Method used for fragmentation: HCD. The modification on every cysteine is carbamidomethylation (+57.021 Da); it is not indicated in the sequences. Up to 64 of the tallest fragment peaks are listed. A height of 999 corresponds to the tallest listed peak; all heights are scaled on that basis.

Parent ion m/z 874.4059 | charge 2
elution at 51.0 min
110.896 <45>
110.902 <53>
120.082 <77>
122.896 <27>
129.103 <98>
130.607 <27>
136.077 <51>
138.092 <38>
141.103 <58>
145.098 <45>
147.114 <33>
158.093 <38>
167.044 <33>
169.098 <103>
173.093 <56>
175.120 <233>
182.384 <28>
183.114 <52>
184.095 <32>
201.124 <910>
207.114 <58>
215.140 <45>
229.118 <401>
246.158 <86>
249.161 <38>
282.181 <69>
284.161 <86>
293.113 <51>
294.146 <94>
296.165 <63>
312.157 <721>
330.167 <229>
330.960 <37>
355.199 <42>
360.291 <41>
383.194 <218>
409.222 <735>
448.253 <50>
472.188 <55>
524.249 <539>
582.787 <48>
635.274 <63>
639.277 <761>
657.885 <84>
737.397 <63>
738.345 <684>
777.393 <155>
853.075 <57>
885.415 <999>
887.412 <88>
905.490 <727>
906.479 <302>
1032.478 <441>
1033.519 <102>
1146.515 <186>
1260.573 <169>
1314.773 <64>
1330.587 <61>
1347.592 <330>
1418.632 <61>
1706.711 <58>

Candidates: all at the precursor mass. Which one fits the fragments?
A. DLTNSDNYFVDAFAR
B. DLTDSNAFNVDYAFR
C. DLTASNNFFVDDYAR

The peptide is DLTASNNFFVDDYAR (C). b and y ions matched: 5 for A, 4 for B and 14 for C.

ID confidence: 99%
Fragment annotation:
Imm-F	120.08
Imm-Y	136.08
int(TA-CO)	145.10
y1-NH3	158.09
int(TA)	173.09
y1	175.12
a2	201.12
int(LT)	215.14
b2	229.12
y2	246.16
b3-H2O	312.16
b3	330.17
b4-H2O	383.19
y3	409.22
y4	524.25
y5	639.28
y6	738.35
y7	885.42
y8	1032.48
y9	1146.52
y10	1260.57
y11-NH3	1330.59
y11	1347.59
y12	1418.63